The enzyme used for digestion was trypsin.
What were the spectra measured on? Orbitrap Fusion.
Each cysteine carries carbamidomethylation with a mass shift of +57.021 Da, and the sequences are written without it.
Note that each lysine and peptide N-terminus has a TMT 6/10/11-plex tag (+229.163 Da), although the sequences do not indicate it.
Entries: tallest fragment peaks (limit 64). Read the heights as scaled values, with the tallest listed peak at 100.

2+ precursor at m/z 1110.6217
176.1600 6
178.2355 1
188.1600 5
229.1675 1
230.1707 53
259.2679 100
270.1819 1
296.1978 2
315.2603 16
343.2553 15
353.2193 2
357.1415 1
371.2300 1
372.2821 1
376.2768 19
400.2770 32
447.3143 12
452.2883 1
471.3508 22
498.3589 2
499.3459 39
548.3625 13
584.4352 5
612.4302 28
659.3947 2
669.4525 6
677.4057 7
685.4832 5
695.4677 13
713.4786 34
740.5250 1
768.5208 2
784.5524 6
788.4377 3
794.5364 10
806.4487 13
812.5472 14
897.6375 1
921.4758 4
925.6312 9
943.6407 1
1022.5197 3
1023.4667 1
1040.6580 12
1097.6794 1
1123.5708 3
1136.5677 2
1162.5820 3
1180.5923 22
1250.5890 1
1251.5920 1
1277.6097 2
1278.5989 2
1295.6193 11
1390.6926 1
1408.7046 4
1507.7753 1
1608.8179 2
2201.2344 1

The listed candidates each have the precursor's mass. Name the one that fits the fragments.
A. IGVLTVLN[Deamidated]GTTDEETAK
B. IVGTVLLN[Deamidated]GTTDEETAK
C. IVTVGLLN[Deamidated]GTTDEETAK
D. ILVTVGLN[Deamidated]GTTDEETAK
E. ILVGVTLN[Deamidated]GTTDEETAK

Result: A, IGVLTVLN[Deamidated]GTTDEETAK. The b and y ion matches total 22 for A, 17 for B, 16 for C, 16 for D and 18 for E.

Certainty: 99%
Interpreted peaks: tag ion at 230.1707; GVL internal at 270.1819; a1 at 315.2603; b1 at 343.2553; GVLT internal at 371.2300; a2 at 372.2821; y1 at 376.2768; b2 at 400.2770; y2 at 447.3143; a3 at 471.3508; b3 at 499.3459; y3 at 548.3625; a4 at 584.4352; b4 at 612.4302; y4-H2O at 659.3947; y4 at 677.4057; a5 at 685.4832; b5-H2O at 695.4677; b5 at 713.4786; a6 at 784.5524; y5-H2O at 788.4377; b6-H2O at 794.5364; y5 at 806.4487; b6 at 812.5472; a7 at 897.6375; y6 at 921.4758; b7 at 925.6312; y7 at 1022.5197; b8 at 1040.6580; b9 at 1097.6794; y8 at 1123.5708; y9-H2O at 1162.5820; y9 at 1180.5923; y10-H2O at 1277.6097; y10-NH3 at 1278.5989; y10 at 1295.6193; y11-H2O at 1390.6926; y11 at 1408.7046; y12 at 1507.7753; y13 at 1608.8179